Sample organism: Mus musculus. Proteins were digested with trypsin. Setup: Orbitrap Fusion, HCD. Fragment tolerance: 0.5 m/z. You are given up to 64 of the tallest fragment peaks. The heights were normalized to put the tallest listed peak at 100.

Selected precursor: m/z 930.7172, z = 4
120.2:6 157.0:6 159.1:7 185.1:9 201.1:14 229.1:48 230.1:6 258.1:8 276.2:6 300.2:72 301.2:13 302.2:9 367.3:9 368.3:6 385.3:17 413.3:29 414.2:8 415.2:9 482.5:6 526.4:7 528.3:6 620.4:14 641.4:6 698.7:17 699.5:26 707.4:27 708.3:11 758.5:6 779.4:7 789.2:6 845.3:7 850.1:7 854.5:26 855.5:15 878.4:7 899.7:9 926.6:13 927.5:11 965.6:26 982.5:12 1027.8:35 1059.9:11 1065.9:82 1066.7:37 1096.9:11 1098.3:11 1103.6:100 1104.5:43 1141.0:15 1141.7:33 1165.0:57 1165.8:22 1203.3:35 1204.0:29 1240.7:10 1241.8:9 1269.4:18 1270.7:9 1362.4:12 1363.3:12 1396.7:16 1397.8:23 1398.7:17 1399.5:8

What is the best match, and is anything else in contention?
IDALLDWVASVGSSERKPQASLPGMEQFSGACLEK
Confidence: confident

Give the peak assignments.
120.2 is F immonium, 159.1 is W immonium, 201.1 is a2, 229.1 is b2, 258.1 is y2-H2O, 276.2 is y2, 300.2 is b3, 385.3 is a4, 413.3 is b4, 414.2 is b4 isotope, 526.4 is b5, 620.4 is y6, 641.4 is b6, 707.4 is y7, 708.3 is y7 isotope, 854.5 is y8, 855.5 is y8 isotope, 982.5 is y9, 1065.9 is y30^3, 1103.6 is y31^3, 1141.0 is y32^3, 1165.0 is y33^3, 1203.3 is y34^3, 1240.7 is y23^2 or b12, 1269.4 is y24^2, 1362.4 is y26^2, 1396.7 is y13, 1397.8 is y27^2

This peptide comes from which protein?
Actin cross-linking family 7 (Macf1, B1ARU4), residues 3712 to 3746.

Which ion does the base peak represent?
m/z: 1103.6 | Ion: y31^3 | Description: the last 31 residues (LDWVASVGSSERKPQASLPGMEQFSGACLEK), charge 3+

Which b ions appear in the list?
b2, b3, b4, b5 and b6.

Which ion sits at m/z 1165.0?
The identity of the m/z 1165.0 peak is y33^3: the last 33 residues (ALLDWVASVGSSERKPQASLPGMEQFSGACLEK), charge 3+.